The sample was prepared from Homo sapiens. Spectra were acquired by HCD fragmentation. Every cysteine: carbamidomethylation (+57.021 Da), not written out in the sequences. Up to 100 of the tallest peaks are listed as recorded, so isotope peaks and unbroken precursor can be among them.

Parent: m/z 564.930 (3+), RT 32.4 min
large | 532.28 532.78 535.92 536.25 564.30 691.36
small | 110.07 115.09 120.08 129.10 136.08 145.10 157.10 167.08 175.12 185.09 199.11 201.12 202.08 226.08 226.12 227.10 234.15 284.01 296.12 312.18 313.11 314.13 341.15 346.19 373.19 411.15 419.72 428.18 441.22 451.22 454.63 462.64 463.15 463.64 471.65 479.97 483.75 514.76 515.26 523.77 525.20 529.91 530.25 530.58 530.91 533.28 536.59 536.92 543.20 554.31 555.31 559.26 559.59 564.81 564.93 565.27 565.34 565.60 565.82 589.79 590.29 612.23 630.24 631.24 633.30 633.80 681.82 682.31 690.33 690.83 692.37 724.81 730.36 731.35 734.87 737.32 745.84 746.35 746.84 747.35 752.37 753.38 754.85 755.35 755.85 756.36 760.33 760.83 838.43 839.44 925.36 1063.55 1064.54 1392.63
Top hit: SPENSDPQFHLEHR - 99%
Mods: none; Explained intensity: 79%; Bonds covered: 13 of 13; Source protein: Guanylate cyclase soluble subunit beta-1 (GUCY1B1, Q02153); Location: 574-587; Precursor neutral mass: 1691.768 Da
Fragment assignments: 175.12 -> y1, 312.18 -> y2, 441.22 -> y3, 554.31 -> y4, 691.36 -> y5, 346.19 -> y5(2+), 838.43 -> y6, 419.72 -> y6(2+), 483.75 -> y7(2+), 1063.55 -> y8, 532.28 -> y8(2+), 589.79 -> y9(2+), 633.30 -> y10(2+), 690.33 -> y11(2+), 754.85 -> y12(2+), 535.92 -> y13(3+), 185.09 -> b2, 314.13 -> b3, 428.18 -> b4, 630.24 -> b6, 523.77 -> y8-17(2+), 681.82 -> y11-17(2+), 745.84 -> y12-18(2+), 167.08 -> b2-18, 296.12 -> b3-18, 411.15 -> b4-17, 157.10 -> a2, 559.26 -> precursor-17(3+), 564.93 -> precursor(3+), 199.11 -> internal PE-28, 202.08 -> internal NS, 226.12 -> internal PQ, 227.10 -> internal PE, 341.15 -> internal PEN, 373.19 -> internal PQF, 543.20 -> internal PENSD, 752.37 -> internal PQFHLE, 110.07 -> imm. H, 120.08 -> imm. F, 532.78 -> y8(2+) 13C, 533.28 -> y8(2+) 13C2, 536.25 -> y13(3+) 13C, 536.59 -> y13(3+) 13C2, 536.92 -> y13(3+) 13C3, 555.31 -> y4 13C, 559.59 -> precursor-17(3+) 13C, 565.27 -> precursor(3+) 13C, 565.60 -> precursor(3+) 13C2, 590.29 -> y9(2+) 13C, 631.24 -> b6 13C, 633.80 -> y10(2+) 13C, 690.83 -> y11(2+) 13C, 692.37 -> y5 13C, 746.35 -> y12-18(2+) 13C, 753.38 -> internal PQFHLE 13C, 755.35 -> y12(2+) 13C, 755.85 -> y12(2+) 13C2, 839.44 -> y6 13C